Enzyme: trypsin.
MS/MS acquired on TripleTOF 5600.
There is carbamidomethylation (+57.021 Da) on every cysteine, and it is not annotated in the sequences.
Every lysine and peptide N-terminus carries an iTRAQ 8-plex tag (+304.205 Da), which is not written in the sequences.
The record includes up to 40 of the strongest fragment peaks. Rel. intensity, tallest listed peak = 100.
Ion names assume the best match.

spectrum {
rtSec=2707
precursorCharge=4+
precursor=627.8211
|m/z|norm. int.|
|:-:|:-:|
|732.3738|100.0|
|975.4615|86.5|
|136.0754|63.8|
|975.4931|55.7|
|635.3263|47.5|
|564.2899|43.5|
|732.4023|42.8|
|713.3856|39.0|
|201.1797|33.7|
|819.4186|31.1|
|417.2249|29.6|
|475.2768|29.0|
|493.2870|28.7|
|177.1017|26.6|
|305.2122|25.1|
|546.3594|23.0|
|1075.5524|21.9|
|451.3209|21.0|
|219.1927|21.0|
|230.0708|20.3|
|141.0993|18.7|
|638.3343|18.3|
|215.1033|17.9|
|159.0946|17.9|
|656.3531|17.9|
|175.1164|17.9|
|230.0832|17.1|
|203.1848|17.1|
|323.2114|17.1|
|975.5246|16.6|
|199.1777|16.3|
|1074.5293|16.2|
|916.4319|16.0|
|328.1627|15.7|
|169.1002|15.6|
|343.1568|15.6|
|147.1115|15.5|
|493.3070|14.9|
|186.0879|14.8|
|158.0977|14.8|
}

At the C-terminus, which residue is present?
Arginine, i.e. R.

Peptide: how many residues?
The peptide has 21 residues.

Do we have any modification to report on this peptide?
Nope.

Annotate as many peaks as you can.
175.1164 = y1+, 417.2249 = y4+, 564.2899 = y5+, 635.3263 = y6+, 732.3738 = y7+, 819.4186 = y8+, 493.2870 = b2+, 656.3531 = b3+, 713.3856 = b4+, 975.4615 = b6+, 1074.5293 = b7+, 916.4319 = y9-NH3+, 475.2768 = b2-H2O+, 638.3343 = b3-H2O+, 186.0879 = int NA, 215.1033 = int DV, 136.0754 = Y immonium, 305.2122 = cleaved tag

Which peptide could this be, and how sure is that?
TSYGFDVLLSSTNSPAFNAGR (0.99)

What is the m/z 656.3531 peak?
The identity of the m/z 656.3531 peak is b3+: the first 3 residues (TSY), charge 1+.

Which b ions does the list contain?
b2, b3, b4, b6 and b7.

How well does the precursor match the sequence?
Calculation gives m/z 627.8223, hence an error of -1.8 ppm.